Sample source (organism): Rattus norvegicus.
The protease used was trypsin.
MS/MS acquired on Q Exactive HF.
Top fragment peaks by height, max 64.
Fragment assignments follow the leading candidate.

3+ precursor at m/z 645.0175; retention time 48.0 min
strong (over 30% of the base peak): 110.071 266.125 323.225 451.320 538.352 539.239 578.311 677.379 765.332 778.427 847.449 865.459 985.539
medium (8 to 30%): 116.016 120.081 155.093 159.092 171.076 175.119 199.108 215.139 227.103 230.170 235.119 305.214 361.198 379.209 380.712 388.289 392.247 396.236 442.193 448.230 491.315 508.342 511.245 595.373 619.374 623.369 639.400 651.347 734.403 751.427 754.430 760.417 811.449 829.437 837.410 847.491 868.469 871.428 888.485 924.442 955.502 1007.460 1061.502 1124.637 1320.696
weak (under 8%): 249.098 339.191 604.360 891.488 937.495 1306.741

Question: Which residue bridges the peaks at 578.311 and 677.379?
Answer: A gap of 99.068 fits valine (V), residue mass 99.068.

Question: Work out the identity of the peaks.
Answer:
451.320: y1
538.352: y2
639.400: y3
754.430: y4
811.449: y5
868.469: y6
955.502: y7
392.247: b1
578.311: b3
677.379: b4
778.427: b5
865.459: b6
937.495: y7-H2O
760.417: b5-H2O
847.449: b6-H2O
305.214: intact tag

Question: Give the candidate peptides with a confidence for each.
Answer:
#1 [TMTpro]-SADVTSLSGGDTSK[TMTpro]: secure, 99%

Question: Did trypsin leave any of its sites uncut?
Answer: No missed sites.

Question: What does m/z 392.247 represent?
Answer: m/z 392.247, ion b1, the first residue (S), charge 1+.